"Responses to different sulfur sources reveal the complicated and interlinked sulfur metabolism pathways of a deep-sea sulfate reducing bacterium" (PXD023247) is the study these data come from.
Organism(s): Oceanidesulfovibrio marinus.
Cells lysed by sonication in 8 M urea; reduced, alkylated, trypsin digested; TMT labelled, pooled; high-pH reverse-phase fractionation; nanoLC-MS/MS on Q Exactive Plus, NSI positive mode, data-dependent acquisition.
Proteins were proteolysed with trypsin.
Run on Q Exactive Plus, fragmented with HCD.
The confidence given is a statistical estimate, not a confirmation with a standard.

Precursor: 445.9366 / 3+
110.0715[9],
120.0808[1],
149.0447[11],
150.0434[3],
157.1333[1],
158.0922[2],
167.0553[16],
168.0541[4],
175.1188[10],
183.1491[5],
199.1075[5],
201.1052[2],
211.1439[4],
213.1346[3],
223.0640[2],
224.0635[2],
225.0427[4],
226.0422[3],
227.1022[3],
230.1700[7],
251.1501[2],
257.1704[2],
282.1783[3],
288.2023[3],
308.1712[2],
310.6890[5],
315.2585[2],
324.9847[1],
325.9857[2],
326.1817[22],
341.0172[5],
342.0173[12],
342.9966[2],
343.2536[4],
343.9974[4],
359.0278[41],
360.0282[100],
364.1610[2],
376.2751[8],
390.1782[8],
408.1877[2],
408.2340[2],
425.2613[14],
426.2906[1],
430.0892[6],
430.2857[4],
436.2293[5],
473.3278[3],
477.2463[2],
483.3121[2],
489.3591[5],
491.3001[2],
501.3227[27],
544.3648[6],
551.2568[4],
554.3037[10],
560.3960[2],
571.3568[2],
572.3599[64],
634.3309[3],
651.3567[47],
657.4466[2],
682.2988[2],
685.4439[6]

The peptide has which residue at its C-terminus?
Arginine, symbol R.

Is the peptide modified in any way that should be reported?
Yes, the peptide carries a TMT 6/10/11-plex tag on the N-terminus.

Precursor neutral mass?
It comes to 1334.788 Da, via (m/z − 1.00728) × 3.

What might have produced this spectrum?
[TMT6plex]-ISAAIPEHLR
Chance of being right: 99%

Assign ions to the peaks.
175.1188 = y1, 288.2023 = y2, 425.2613 = y3, 213.1346 = y3^2+, 554.3037 = y4, 651.3567 = y5, 326.1817 = y5^2+, 343.2536 = b1, 430.2857 = b2, 501.3227 = b3, 572.3599 = b4, 685.4439 = b5, 158.0922 = y1-NH3, 408.2340 = y3-NH3, 634.3309 = y5-NH3, 483.3121 = b3-H2O, 315.2585 = a1, 473.3278 = a3, 544.3648 = a4, 657.4466 = a5, 183.1491 = int(IP-CO), 199.1075 = int(PE-CO), 211.1439 = int(IP), 227.1022 = int(PE), 251.1501 = int(HL), 282.1783 = int(AIP), 364.1610 = int(PEH), 477.2463 = int(IPEH), 110.0715 = Imm-H, 230.1700 = cleaved tag

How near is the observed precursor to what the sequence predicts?
Theoretical m/z = 445.9364, thus error = +0.5 ppm.

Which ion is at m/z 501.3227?
m/z 501.3227 is assigned as b3, that is, the first 3 residues (ISA), charge 1+.